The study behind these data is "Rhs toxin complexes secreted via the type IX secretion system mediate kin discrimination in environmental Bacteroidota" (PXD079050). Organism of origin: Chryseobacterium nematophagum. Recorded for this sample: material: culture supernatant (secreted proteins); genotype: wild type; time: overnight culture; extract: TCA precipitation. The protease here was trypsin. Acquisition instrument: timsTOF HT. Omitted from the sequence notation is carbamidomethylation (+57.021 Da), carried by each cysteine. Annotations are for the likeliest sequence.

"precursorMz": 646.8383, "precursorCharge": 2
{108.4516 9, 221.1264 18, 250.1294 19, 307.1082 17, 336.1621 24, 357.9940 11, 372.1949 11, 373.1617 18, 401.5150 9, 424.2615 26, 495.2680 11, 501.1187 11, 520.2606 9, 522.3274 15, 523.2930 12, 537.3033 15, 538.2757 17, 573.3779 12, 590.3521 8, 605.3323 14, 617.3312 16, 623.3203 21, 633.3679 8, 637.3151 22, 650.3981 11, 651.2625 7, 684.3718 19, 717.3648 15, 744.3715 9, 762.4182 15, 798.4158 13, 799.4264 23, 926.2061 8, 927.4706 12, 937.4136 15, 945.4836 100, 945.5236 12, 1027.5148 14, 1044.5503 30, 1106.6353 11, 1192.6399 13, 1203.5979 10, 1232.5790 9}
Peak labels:
y4+ 537.3033
y5+ 684.3718
y6+ 798.4158
y7+ 945.4836
y8+ 1044.5503
a2+ 221.1264
Peptide call: TFVFNFQVYK
Certainty: confident
Theoretical neutral mass: 1291.6601 Da | Share of listed intensity explained: 28% | Backbone bonds with an ion: 5 of 9 | Precursor neutral mass: 1291.662 Da